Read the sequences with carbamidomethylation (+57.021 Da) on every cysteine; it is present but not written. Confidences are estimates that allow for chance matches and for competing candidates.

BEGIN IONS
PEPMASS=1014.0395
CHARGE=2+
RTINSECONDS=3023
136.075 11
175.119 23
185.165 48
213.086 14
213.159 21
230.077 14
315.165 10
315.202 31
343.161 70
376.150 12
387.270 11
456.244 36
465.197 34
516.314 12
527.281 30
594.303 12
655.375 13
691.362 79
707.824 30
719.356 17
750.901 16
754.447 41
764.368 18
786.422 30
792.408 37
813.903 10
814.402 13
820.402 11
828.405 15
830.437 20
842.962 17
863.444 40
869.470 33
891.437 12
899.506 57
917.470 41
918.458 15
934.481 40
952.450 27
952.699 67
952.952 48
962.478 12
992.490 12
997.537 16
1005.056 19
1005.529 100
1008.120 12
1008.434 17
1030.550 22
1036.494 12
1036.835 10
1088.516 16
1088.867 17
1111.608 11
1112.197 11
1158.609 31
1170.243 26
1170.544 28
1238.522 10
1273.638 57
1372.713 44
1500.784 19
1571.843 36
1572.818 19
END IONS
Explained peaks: y1 175.119, y3 387.270, y4 516.314, y7 830.437, y8 917.470, y9 1030.550, y10 1158.609, y11 1273.638, y12 1372.713, y13 1500.784, y13²⁺ 750.901, y14 1571.843, y14²⁺ 786.422, y15²⁺ 842.962, y16²⁺ 899.506, b2 230.077, b3 343.161, b4 456.244, b5 527.281, b6 655.375, b7 754.447, b8 869.470, b9 997.537, a3 315.165, precursor-NH3²⁺ 1005.529, int(VL-CO) 185.165, int(VL) 213.159
Peptide candidates:
- NDLIAKVDQLSGEQEVLR | 99%
PTMs: none
Molecular formula: C86H147N25O31
Monoisotopic mass: 2026.0695 Da
Error: -2.5 ppm
Intensity explained: 51%
Source protein: C-Jun-amino-terminal kinase-interacting protein 3 (MAPK8IP3, Q9UPT6)
Organism: Homo sapiens
Order not shown by the fragments: N1-D2, G12-Q14, V16-L17

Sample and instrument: The material is from Homo sapiens. Digestion of the proteins employed trypsin. Fragmentation mode: HCD.